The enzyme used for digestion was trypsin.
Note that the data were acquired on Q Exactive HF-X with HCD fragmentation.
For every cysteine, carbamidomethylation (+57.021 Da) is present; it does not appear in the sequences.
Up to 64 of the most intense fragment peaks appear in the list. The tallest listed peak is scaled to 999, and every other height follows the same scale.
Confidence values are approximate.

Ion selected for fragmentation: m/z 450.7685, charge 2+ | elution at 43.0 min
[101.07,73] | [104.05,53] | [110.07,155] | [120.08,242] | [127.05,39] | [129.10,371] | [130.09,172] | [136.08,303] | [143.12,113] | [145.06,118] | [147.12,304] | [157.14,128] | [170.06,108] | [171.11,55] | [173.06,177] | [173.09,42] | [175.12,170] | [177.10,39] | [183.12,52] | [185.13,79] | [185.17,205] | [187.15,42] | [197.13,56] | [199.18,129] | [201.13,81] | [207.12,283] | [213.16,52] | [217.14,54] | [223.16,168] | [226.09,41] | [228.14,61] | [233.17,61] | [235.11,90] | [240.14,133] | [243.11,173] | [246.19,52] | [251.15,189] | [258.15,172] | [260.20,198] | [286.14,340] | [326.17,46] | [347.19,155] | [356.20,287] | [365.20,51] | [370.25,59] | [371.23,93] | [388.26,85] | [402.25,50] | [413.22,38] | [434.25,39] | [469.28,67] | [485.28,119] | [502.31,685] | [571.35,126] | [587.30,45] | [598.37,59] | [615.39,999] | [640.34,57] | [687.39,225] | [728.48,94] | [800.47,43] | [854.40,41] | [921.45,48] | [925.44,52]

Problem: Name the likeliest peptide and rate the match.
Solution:
1) DGLINQLK (high)

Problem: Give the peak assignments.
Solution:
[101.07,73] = Imm-Q | [104.05,53] = unknown | [110.07,155] = unknown | [120.08,242] = unknown | [127.05,39] = unknown | [129.10,371] = y1-H2O | [130.09,172] = y1-NH3 | [136.08,303] = unknown | [143.12,113] = int(GL-CO) | [145.06,118] = a2 | [147.12,304] = y1 | [157.14,128] = unknown | [170.06,108] = unknown | [171.11,55] = int(GL) | [173.06,177] = b2 | [173.09,42] = unknown | [175.12,170] = unknown | [177.10,39] = unknown | [183.12,52] = unknown | [185.13,79] = unknown | [185.17,205] = unknown | [187.15,42] = unknown | [197.13,56] = unknown | [199.18,129] = unknown | [201.13,81] = unknown | [207.12,283] = unknown | [213.16,52] = unknown | [217.14,54] = unknown | [223.16,168] = unknown | [226.09,41] = unknown | [228.14,61] = int(IN) | [233.17,61] = unknown | [235.11,90] = unknown | [240.14,133] = unknown | [243.11,173] = int(NQ) | [246.19,52] = unknown | [251.15,189] = unknown | [258.15,172] = a3 | [260.20,198] = y2 | [286.14,340] = b3 | [326.17,46] = unknown | [347.19,155] = unknown | [356.20,287] = int(INQ) | [365.20,51] = unknown | [370.25,59] = y3-H2O | [371.23,93] = y3-NH3 | [388.26,85] = y3 | [402.25,50] = unknown | [413.22,38] = unknown | [434.25,39] = unknown | [469.28,67] = int(LINQ) | [485.28,119] = y4-NH3 | [502.31,685] = y4 | [571.35,126] = unknown | [587.30,45] = unknown | [598.37,59] = y5-NH3 | [615.39,999] = y5 | [640.34,57] = unknown | [687.39,225] = unknown | [728.48,94] = y6 | [800.47,43] = unknown | [854.40,41] = unknown | [921.45,48] = unknown | [925.44,52] = unknown

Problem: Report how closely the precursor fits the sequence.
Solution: The computed m/z is 450.7611; the error is therefore +16.4 ppm.

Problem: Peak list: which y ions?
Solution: y1, y2, y3, y4, y5 and y6.

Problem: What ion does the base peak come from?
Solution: The annotation at m/z 615.39 is y5, which stands for the last 5 residues (INQLK), charge 1+.